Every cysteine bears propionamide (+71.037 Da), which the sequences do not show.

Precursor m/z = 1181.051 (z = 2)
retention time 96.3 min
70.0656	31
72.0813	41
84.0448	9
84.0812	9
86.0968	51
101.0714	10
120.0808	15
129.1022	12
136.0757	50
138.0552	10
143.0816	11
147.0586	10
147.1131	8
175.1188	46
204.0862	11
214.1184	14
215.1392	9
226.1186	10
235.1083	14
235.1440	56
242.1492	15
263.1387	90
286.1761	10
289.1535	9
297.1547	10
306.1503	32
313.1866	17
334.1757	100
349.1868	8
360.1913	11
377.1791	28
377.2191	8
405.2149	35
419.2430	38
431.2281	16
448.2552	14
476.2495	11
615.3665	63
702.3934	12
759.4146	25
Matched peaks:
ion	m/z
b3	334.1757
b2	263.1387
y5	615.3665
a2	235.1440
immonium L/I	86.0968
immonium Y	136.0757
y1	175.1188
immonium V	72.0813
y3	419.2430
b4	405.2149
immonium P	70.0656
int(YAAA)	377.1791
y7	759.4146
immonium F	120.0808
int(YA)	235.1083
a5	448.2552
int(AAA)	214.1184
y6	702.3934
int(AA)	143.0816
b5	476.2495
int(LT)	215.1392
immonium E-H2O	84.0448
a4	377.2191
Ranked matches:
* VYAAATEDMDCLTFGSPVLMR, 0.90
Formula: C102H161N25O33S3 | Intensity explained: 79% | Backbone bonds with an ion: 9 of 20 | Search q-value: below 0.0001 | From protein: Flap endonuclease 1 (FEN1, P39748) | Neutral mass: 2360.087 Da

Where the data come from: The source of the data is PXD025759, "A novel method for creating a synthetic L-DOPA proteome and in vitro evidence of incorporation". Sampled organism(s): Homo sapiens. The sample: strain: SH-SY5Y; material: cell lysate tryptic digest (pooled, untreated cells); treatment: none (unconverted control digest); dose: none. Digestion was done with trypsin. These spectra were measured on Q Exactive.